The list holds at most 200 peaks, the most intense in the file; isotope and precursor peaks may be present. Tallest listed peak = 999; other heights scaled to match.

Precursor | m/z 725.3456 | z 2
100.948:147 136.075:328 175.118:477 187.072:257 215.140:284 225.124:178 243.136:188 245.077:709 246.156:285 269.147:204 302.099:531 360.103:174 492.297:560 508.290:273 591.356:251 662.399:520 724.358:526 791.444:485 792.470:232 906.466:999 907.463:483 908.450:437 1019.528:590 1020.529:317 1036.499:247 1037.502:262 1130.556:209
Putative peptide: ADDELDEAVFVAR
Assignment confidence: high, 99%
PTMs: none
Monoisotopic mass: 1448.6783 Da
Share of listed intensity explained: 63%
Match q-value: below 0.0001
Order not fixed by the main ion series: A1-D2, E4-L5, F10-V11
Explained peaks:
175.118 y1
187.072 b2
215.140 internal EL-CO
225.124 internal EL-H2O
243.136 internal EL
245.077 internal DE
246.156 y2
302.099 b3
360.103 internal DDE
492.297 y4
591.356 y5
662.399 y6
791.444 y7
906.466 y8
907.463 y8 isotope

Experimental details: Organism of origin: Streptococcus pneumoniae TIGR4. Sample details: strain: TIGR4; material: purified 70S ribosome; extract: in-gel trypsin digest, three gel slices. For digestion, trypsin was used. The experiment used Q Exactive HF as its mass spectrometer.